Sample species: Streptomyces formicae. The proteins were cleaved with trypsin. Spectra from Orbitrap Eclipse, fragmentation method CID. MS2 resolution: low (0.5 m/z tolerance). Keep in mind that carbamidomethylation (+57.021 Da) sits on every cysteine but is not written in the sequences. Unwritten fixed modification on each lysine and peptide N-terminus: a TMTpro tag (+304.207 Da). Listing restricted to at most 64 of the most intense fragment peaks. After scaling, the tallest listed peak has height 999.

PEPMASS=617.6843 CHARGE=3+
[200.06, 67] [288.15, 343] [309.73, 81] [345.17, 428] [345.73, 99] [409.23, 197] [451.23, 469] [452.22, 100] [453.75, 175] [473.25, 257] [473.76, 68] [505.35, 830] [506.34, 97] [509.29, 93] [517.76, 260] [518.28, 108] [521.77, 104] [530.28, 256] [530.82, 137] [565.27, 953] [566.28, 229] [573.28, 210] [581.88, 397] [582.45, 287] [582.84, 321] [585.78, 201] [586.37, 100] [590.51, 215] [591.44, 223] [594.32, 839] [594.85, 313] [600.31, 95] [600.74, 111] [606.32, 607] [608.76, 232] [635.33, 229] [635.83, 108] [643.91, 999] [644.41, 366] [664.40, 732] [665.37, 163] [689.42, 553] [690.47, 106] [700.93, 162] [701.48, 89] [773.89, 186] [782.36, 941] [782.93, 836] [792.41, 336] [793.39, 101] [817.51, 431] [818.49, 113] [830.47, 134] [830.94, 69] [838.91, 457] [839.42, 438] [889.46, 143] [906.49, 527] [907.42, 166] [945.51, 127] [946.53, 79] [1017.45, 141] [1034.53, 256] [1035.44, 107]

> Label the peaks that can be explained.
y2 288.15
y3 451.23
y4 565.27
y5 664.40
y6 792.41
y7 906.49
y7²⁺ 453.75
y8 1034.53
y8²⁺ 517.76
y9²⁺ 581.88
b2 505.35
b4 689.42
b5 817.51
b6 945.51
b6²⁺ 473.25
b7²⁺ 530.28
b8²⁺ 594.32
b9²⁺ 643.91
b10²⁺ 700.93
b11²⁺ 782.36
b12²⁺ 838.91
y7-NH3 889.46
b3-H2O 600.31
b12-NH3²⁺ 830.94
y3 13C 452.22
b2 13C 506.34
y4 13C 566.28
y5 13C 665.37
b4 13C 690.47
y6 13C 793.39
b5 13C 818.49
y7 13C 907.42
b6 13C 946.53
y8 13C 1035.44

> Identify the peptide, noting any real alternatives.
TVIAQQNQVNYIR
Assignment confidence: 0.99